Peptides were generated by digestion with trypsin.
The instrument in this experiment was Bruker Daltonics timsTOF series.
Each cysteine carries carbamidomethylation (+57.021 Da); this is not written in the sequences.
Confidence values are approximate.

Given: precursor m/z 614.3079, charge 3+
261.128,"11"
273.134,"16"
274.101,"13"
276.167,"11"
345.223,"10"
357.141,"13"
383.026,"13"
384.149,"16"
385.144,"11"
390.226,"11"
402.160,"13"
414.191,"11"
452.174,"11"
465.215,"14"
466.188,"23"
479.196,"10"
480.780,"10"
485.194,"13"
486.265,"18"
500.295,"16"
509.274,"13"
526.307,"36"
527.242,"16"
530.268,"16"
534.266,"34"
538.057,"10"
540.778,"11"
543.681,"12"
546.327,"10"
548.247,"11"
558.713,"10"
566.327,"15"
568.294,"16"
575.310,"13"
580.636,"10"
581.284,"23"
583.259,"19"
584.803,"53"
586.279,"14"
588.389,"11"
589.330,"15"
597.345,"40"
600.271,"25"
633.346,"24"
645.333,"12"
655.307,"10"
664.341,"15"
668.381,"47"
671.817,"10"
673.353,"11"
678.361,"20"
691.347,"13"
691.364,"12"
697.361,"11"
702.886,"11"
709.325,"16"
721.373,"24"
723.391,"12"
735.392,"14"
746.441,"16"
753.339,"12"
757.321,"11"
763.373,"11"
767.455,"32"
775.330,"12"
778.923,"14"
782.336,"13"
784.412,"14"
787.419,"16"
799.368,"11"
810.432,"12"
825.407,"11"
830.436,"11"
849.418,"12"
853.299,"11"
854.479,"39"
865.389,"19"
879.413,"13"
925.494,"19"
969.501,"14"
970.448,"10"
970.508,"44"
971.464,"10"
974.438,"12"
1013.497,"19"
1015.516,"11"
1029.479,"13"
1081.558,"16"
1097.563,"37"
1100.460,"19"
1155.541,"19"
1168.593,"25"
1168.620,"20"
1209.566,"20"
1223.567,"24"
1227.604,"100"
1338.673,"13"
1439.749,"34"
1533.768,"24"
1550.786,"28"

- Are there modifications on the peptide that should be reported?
  No, none.

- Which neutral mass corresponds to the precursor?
  Subtract 1.00728 from the m/z and multiply the result by 3: 1839.902 Da.

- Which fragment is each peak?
  274.101 (b3); 276.167 (y2); 384.149 (b4-H2O); 402.160 (b4); 485.194 (b5-H2O); 509.274 (y4-NH3); 526.307 (y4); 540.778 (y10-NH3++); 584.803 (y11++); 597.345 (y5); 655.307 (b7-H2O); 668.381 (y6); 767.455 (y7); 784.412 (y15++); 854.479 (y8); 969.501 (y9); 1097.563 (y10); 1155.541 (b12-H2O); 1168.620 (y11); 1439.749 (y14); 1550.786 (y15-NH3)

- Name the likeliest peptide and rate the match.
  SGEQTAVAQDSVAAHLRT, firm